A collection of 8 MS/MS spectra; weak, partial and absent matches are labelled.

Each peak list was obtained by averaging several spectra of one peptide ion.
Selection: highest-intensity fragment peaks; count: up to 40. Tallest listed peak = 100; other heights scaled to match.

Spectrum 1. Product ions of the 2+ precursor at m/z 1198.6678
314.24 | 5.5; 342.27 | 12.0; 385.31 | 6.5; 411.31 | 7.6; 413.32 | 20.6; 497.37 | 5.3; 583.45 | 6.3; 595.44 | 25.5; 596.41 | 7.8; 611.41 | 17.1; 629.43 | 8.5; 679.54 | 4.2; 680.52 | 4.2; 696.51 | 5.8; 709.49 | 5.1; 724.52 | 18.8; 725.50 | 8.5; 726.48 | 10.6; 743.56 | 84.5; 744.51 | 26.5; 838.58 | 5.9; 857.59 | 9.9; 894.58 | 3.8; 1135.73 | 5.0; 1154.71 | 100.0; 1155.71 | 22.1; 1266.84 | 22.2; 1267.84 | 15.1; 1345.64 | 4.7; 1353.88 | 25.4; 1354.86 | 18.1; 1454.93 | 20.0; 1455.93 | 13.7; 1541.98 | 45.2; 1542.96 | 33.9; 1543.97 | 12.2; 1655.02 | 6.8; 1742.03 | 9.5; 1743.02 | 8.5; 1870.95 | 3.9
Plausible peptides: {"LIDALESISTSIPSLLPTIQER": 0.90}
Modifications: none | Share of listed intensity explained: 62%
Peak annotations:
314.24 | 5.5 a3; 342.27 | 12.0 b3; 385.31 | 6.5 a4; 411.31 | 7.6 ?; 413.32 | 20.6 b4; 497.37 | 5.3 ?; 583.45 | 6.3 ?; 595.44 | 25.5 ?; 596.41 | 7.8 ?; 611.41 | 17.1 ?; 629.43 | 8.5 y5-NH3; 679.54 | 4.2 ?; 680.52 | 4.2 ?; 696.51 | 5.8 ?; 709.49 | 5.1 ?; 724.52 | 18.8 b7-H2O; 725.50 | 8.5 ?; 726.48 | 10.6 y6-NH3; 743.56 | 84.5 y6; 744.51 | 26.5 y6 13C; 838.58 | 5.9 ?; 857.59 | 9.9 ?; 894.58 | 3.8 ?; 1135.73 | 5.0 y10-H2O; 1154.71 | 100.0 ?; 1155.71 | 22.1 ?; 1266.84 | 22.2 y11; 1267.84 | 15.1 y11 13C; 1345.64 | 4.7 ?; 1353.88 | 25.4 y12; 1354.86 | 18.1 y12 13C; 1454.93 | 20.0 y13; 1455.93 | 13.7 y13 13C; 1541.98 | 45.2 y14; 1542.96 | 33.9 y14 13C; 1543.97 | 12.2 ?; 1655.02 | 6.8 y15; 1742.03 | 9.5 y16; 1743.02 | 8.5 y16 13C; 1870.95 | 3.9 ?

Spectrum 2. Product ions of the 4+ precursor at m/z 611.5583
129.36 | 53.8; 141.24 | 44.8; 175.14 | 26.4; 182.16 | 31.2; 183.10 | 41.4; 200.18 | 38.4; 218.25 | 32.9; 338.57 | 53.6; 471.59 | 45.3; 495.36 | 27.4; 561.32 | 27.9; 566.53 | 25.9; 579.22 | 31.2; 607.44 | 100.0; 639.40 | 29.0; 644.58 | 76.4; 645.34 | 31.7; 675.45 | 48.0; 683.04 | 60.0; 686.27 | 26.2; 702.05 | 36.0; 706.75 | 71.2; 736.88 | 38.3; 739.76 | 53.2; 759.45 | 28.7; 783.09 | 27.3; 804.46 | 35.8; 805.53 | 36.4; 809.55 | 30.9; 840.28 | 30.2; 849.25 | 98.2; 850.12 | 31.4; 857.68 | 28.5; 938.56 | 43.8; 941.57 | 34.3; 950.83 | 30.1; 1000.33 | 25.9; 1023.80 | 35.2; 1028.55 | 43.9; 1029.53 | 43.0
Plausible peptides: {"PATAPTHAPGTATAAVSHEGGWLSR": 0.99}
Modifications: none | Share of listed intensity explained: 36%
Peak annotations:
129.36 | 53.8 ?; 141.24 | 44.8 a2; 175.14 | 26.4 y1; 182.16 | 31.2 ?; 183.10 | 41.4 ?; 200.18 | 38.4 ?; 218.25 | 32.9 ?; 338.57 | 53.6 ?; 471.59 | 45.3 ?; 495.36 | 27.4 ?; 561.32 | 27.9 y4; 566.53 | 25.9 y17+++; 579.22 | 31.2 ?; 607.44 | 100.0 precursor-H2O++++; 639.40 | 29.0 ?; 644.58 | 76.4 ?; 645.34 | 31.7 ?; 675.45 | 48.0 y6; 683.04 | 60.0 ?; 686.27 | 26.2 y13++; 702.05 | 36.0 y21+++; 706.75 | 71.2 ?; 736.88 | 38.3 ?; 739.76 | 53.2 ?; 759.45 | 28.7 y23+++; 783.09 | 27.3 y24+++; 804.46 | 35.8 y7; 805.53 | 36.4 ?; 809.55 | 30.9 ?; 840.28 | 30.2 ?; 849.25 | 98.2 y17++; 850.12 | 31.4 ?; 857.68 | 28.5 ?; 938.56 | 43.8 ?; 941.57 | 34.3 y8; 950.83 | 30.1 ?; 1000.33 | 25.9 ?; 1023.80 | 35.2 ?; 1028.55 | 43.9 y9; 1029.53 | 43.0 ?

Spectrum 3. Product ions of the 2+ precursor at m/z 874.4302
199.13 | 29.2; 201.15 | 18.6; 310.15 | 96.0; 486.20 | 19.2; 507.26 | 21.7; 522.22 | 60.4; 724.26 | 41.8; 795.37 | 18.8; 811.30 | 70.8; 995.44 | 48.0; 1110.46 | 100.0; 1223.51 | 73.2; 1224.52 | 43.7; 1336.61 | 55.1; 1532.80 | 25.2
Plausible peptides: {"NTPVLIDALSSDGSAC(cam)K": 0.99}
Modifications: carbamidomethylation on C16 | Share of listed intensity explained: 79%
Peak annotations:
199.13 | 29.2 b2-NH3; 201.15 | 18.6 ?; 310.15 | 96.0 ?; 486.20 | 19.2 ?; 507.26 | 21.7 b5-H2O; 522.22 | 60.4 y5; 724.26 | 41.8 y7; 795.37 | 18.8 ?; 811.30 | 70.8 y8; 995.44 | 48.0 y10; 1110.46 | 100.0 y11; 1223.51 | 73.2 y12; 1224.52 | 43.7 y12 13C; 1336.61 | 55.1 y13; 1532.80 | 25.2 y15

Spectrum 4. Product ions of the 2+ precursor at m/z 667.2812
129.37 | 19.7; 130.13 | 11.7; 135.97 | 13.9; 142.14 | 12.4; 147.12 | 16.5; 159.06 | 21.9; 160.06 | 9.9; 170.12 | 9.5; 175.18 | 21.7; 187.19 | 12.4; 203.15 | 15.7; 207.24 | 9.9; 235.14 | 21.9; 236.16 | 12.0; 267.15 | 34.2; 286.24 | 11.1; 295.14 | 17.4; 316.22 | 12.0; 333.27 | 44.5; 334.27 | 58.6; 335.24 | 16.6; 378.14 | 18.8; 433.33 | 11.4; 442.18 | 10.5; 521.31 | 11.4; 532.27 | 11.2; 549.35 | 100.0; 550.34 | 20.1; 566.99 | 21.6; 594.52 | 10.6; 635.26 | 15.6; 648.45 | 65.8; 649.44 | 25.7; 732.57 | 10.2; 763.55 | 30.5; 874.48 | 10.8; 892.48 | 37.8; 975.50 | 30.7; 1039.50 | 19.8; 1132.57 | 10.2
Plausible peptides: {"M(ox)FM(ox)EDVPNYR": 0.99}
Modifications: oxidation on M1 and oxidation on M3 | Share of listed intensity explained: 46%
Peak annotations:
129.37 | 19.7 ?; 130.13 | 11.7 ?; 135.97 | 13.9 ?; 142.14 | 12.4 ?; 147.12 | 16.5 ?; 159.06 | 21.9 ?; 160.06 | 9.9 ?; 170.12 | 9.5 ?; 175.18 | 21.7 y1; 187.19 | 12.4 ?; 203.15 | 15.7 ?; 207.24 | 9.9 ?; 235.14 | 21.9 ?; 236.16 | 12.0 ?; 267.15 | 34.2 a2; 286.24 | 11.1 ?; 295.14 | 17.4 b2; 316.22 | 12.0 ?; 333.27 | 44.5 ?; 334.27 | 58.6 ?; 335.24 | 16.6 ?; 378.14 | 18.8 ?; 433.33 | 11.4 ?; 442.18 | 10.5 b3; 521.31 | 11.4 ?; 532.27 | 11.2 y4-NH3; 549.35 | 100.0 y4; 550.34 | 20.1 y4 13C; 566.99 | 21.6 ?; 594.52 | 10.6 ?; 635.26 | 15.6 ?; 648.45 | 65.8 y5; 649.44 | 25.7 y5 13C; 732.57 | 10.2 ?; 763.55 | 30.5 y6; 874.48 | 10.8 y7-H2O; 892.48 | 37.8 y7; 975.50 | 30.7 ?; 1039.50 | 19.8 y8; 1132.57 | 10.2 ?

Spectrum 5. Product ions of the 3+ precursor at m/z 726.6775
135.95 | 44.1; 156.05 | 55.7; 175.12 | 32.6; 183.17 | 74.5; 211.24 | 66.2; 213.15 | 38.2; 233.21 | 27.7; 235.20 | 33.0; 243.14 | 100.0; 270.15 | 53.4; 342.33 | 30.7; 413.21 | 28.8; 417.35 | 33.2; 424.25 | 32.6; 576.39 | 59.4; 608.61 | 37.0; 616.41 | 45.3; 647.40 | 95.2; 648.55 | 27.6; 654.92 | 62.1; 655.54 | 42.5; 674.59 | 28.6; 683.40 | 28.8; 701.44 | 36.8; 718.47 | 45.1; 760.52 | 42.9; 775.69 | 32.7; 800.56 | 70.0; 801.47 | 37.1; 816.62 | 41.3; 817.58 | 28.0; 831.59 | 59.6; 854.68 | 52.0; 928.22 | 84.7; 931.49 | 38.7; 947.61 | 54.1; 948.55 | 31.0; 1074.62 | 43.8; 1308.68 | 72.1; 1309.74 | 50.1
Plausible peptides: {"LMFHTAVM(ox)PDGMALAYAVSH": 0.85, "LMFHTAVMPDGM(ox)ALAYAVSH": 0.10}
The doubt is over which residue is modified.
Modifications: oxidation on M8 | Share of listed intensity explained: 44%
Peak annotations, taking the likeliest candidate:
135.95 | 44.1 ?; 156.05 | 55.7 y1; 175.12 | 32.6 ?; 183.17 | 74.5 ?; 211.24 | 66.2 ?; 213.15 | 38.2 ?; 233.21 | 27.7 ?; 235.20 | 33.0 ?; 243.14 | 100.0 y2; 270.15 | 53.4 ?; 342.33 | 30.7 y3; 413.21 | 28.8 y4; 417.35 | 33.2 ?; 424.25 | 32.6 ?; 576.39 | 59.4 y5; 608.61 | 37.0 ?; 616.41 | 45.3 y12++; 647.40 | 95.2 y6; 648.55 | 27.6 y6 13C; 654.92 | 62.1 ?; 655.54 | 42.5 ?; 674.59 | 28.6 b12++; 683.40 | 28.8 b6-H2O; 701.44 | 36.8 b6; 718.47 | 45.1 ?; 760.52 | 42.9 y7; 775.69 | 32.7 ?; 800.56 | 70.0 b7; 801.47 | 37.1 b7 13C; 816.62 | 41.3 ?; 817.58 | 28.0 ?; 831.59 | 59.6 y8; 854.68 | 52.0 ?; 928.22 | 84.7 ?; 931.49 | 38.7 ?; 947.61 | 54.1 b8; 948.55 | 31.0 b8 13C; 1074.62 | 43.8 ?; 1308.68 | 72.1 ?; 1309.74 | 50.1 ?

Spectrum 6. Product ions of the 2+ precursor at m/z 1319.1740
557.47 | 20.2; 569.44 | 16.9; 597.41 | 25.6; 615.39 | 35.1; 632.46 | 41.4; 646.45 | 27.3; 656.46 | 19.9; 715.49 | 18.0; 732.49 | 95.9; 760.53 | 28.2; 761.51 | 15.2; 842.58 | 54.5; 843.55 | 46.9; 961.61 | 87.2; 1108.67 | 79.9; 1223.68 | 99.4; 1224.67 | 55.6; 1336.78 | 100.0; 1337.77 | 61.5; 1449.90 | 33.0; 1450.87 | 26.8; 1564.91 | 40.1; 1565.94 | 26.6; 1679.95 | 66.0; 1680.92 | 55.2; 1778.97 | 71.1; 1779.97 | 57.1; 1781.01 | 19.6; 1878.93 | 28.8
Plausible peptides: {"NLGLSFQVVDDILDFTQSAEQLGK": 0.90}
Modifications: none | Share of listed intensity explained: 86%
Peak annotations:
557.47 | 20.2 y5-NH3; 569.44 | 16.9 ?; 597.41 | 25.6 ?; 615.39 | 35.1 b6-NH3; 632.46 | 41.4 b6; 646.45 | 27.3 ?; 656.46 | 19.9 ?; 715.49 | 18.0 y7-NH3; 732.49 | 95.9 y7; 760.53 | 28.2 b7; 761.51 | 15.2 b7 13C; 842.58 | 54.5 b8-NH3 or y8-H2O; 843.55 | 46.9 ?; 961.61 | 87.2 y9; 1108.67 | 79.9 y10; 1223.68 | 99.4 y11; 1224.67 | 55.6 y11 13C; 1336.78 | 100.0 y12; 1337.77 | 61.5 y12 13C; 1449.90 | 33.0 y13; 1450.87 | 26.8 y13 13C; 1564.91 | 40.1 y14; 1565.94 | 26.6 y14 13C; 1679.95 | 66.0 y15; 1680.92 | 55.2 y15 13C; 1778.97 | 71.1 y16; 1779.97 | 57.1 y16 13C; 1781.01 | 19.6 ?; 1878.93 | 28.8 ?

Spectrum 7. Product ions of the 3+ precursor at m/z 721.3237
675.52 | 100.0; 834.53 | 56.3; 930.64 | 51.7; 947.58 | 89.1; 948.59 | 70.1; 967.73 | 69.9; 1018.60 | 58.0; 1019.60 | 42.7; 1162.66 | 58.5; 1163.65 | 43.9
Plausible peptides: {"NNGGSGGNNNNGSANGTSVADKR": 0.60}
Peak annotations:
675.52 | 100.0 y6; 834.53 | 56.3 ?; 930.64 | 51.7 b21++; 947.58 | 89.1 y9; 948.59 | 70.1 ?; 967.73 | 69.9 y21++; 1018.60 | 58.0 y10; 1019.60 | 42.7 y10 13C; 1162.66 | 58.5 y12; 1163.65 | 43.9 y12 13C

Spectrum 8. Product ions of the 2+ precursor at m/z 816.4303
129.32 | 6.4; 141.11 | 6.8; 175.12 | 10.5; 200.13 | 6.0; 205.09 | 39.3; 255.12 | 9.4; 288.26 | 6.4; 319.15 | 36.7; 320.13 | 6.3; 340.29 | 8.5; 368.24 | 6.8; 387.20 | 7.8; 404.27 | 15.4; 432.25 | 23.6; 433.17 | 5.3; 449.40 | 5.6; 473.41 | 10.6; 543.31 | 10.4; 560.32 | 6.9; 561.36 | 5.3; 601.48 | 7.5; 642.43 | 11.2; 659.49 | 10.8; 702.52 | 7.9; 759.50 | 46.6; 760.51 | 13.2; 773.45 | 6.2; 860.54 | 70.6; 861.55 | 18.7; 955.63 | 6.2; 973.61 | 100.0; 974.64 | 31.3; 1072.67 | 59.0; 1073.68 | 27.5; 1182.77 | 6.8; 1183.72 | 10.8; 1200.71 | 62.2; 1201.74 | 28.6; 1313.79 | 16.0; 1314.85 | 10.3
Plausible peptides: {"M(ox)GNIQVLTGTQGQIR": 0.99}
Modifications: oxidation on M1 | Share of listed intensity explained: 90%
Peak annotations:
129.32 | 6.4 ?; 141.11 | 6.8 ?; 175.12 | 10.5 y1; 200.13 | 6.0 ?; 205.09 | 39.3 b2; 255.12 | 9.4 ?; 288.26 | 6.4 y2; 319.15 | 36.7 b3; 320.13 | 6.3 ?; 340.29 | 8.5 ?; 368.24 | 6.8 ?; 387.20 | 7.8 ?; 404.27 | 15.4 a4; 432.25 | 23.6 b4; 433.17 | 5.3 b4 13C; 449.40 | 5.6 ?; 473.41 | 10.6 y4; 543.31 | 10.4 b5-NH3; 560.32 | 6.9 b5; 561.36 | 5.3 ?; 601.48 | 7.5 y5; 642.43 | 11.2 b6-NH3; 659.49 | 10.8 b6; 702.52 | 7.9 y6; 759.50 | 46.6 y7; 760.51 | 13.2 y7 13C; 773.45 | 6.2 ?; 860.54 | 70.6 y8; 861.55 | 18.7 y8 13C; 955.63 | 6.2 y9-H2O; 973.61 | 100.0 y9; 974.64 | 31.3 y9 13C; 1072.67 | 59.0 y10; 1073.68 | 27.5 y10 13C; 1182.77 | 6.8 y11-H2O; 1183.72 | 10.8 y11-NH3; 1200.71 | 62.2 y11; 1201.74 | 28.6 y11 13C; 1313.79 | 16.0 y12; 1314.85 | 10.3 y12 13C

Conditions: Organism: Zea mays. Peptides were fragmented with HCD. Fragment masses are of low resolution, good to about 0.5 m/z.